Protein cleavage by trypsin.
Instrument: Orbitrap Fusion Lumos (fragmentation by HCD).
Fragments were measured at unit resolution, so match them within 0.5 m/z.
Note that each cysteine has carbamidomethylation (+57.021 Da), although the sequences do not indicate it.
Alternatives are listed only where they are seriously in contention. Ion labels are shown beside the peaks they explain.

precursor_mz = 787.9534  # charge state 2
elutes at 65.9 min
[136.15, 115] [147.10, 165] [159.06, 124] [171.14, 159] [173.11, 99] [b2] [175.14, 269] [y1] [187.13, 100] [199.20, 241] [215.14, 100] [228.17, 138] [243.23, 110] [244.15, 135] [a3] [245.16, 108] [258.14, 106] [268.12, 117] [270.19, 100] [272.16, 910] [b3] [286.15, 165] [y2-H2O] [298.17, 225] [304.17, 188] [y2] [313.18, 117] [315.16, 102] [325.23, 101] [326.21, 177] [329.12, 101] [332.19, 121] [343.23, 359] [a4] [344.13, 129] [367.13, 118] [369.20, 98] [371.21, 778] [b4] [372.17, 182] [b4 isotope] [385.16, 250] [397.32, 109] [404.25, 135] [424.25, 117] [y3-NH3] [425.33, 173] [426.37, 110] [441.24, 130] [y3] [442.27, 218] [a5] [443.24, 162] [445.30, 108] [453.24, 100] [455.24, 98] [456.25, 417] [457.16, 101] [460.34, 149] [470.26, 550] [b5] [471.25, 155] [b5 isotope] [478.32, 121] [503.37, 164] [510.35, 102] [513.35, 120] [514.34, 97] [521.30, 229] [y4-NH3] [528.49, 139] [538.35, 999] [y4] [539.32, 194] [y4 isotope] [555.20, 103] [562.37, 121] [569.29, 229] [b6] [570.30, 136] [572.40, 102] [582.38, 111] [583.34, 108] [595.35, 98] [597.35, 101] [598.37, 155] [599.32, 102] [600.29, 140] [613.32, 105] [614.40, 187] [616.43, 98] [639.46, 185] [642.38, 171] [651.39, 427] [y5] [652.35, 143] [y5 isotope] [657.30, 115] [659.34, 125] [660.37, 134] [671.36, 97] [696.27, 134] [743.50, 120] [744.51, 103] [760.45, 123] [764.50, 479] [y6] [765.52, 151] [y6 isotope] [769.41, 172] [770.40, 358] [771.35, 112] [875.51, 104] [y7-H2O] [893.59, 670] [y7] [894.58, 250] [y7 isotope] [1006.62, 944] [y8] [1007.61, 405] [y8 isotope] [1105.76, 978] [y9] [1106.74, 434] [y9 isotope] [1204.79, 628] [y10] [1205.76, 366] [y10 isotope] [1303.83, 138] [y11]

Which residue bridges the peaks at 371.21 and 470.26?
Here the gap is 99.05, a match for valine (V) with its residue mass of 99.07.

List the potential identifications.
GDVVVVLELLPHER (0.99)

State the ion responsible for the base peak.
What appears at m/z 538.35 is y4, namely the last 4 residues (PHER), charge 1+.

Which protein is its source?
Chaperone protein DNAJ, putative (Tb11.01.6780, Q381S2), residues 210 to 223.

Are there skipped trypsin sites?
No, none.